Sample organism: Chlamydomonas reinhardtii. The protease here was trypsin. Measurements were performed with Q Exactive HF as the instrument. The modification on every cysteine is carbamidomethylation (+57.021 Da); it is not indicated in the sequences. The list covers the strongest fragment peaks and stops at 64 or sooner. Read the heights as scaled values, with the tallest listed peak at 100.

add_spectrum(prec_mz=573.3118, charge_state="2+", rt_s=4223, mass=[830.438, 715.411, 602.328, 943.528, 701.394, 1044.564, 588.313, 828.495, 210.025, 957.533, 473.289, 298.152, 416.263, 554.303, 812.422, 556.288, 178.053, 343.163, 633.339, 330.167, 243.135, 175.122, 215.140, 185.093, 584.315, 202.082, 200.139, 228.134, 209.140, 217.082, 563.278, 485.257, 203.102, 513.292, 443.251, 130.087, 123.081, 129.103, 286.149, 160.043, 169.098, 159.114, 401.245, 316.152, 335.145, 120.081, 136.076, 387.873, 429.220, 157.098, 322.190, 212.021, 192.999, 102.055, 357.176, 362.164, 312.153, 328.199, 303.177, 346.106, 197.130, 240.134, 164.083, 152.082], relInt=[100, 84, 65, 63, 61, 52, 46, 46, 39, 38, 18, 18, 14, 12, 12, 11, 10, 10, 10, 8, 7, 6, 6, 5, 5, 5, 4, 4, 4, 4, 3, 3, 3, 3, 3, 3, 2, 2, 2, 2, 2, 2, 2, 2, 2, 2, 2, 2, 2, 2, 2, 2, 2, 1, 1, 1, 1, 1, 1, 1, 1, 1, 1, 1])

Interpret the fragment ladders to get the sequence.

The 2+ precursor at m/z 573.3118 corresponds to a neutral mass of 1144.609 Da.

y-ion ladder, read starting at the C-terminus, from H2O plus a proton (19.018):
y1 175.122: +156.104 = R
y2 303.177: +128.055 = Q
y3 416.263: +113.086 = L/I
y5 588.313: +172.050 = tentatively D + G, order unknown
y6 701.394: +113.081 = L/I
y7 830.438: +129.044 = E
y8 943.528: +113.090 = L/I
y9 1044.564: +101.036 = T
How far from the last y ion to MH+? 101.05 = T

These singly charged ions give only part of the sequence: TTLEL[172.050]LQR. Mass does not tell L from I, so L stands for either.

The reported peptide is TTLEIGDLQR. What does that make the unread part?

The gap of 172.050 is GD, calculated 172.048.
Its calculated mass is 1144.609 Da, and the precursor gives 1144.609.

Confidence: 99%
What each peak is: 175.122 -> y1 | 303.177 -> y2 | 416.263 -> y3 | 588.313 -> y5 | 701.394 -> y6 | 830.438 -> y7 | 943.528 -> y8 | 1044.564 -> y9 | 203.102 -> b2 | 286.149 -> y2-NH3 | 812.422 -> y7-H2O | 185.093 -> b2-H2O | 197.130 -> internal TL-H2O | 215.140 -> internal TL | 243.135 -> internal LE | 357.176 -> internal DLQ | 102.055 -> E immonium
Probably mixed in: VSELLEQVAR, 2+, precursor 572.32. Ions: 316.152 -> b3 | 602.328 -> y5 | 715.411 -> y6 | 828.495 -> y7 | 957.533 -> y8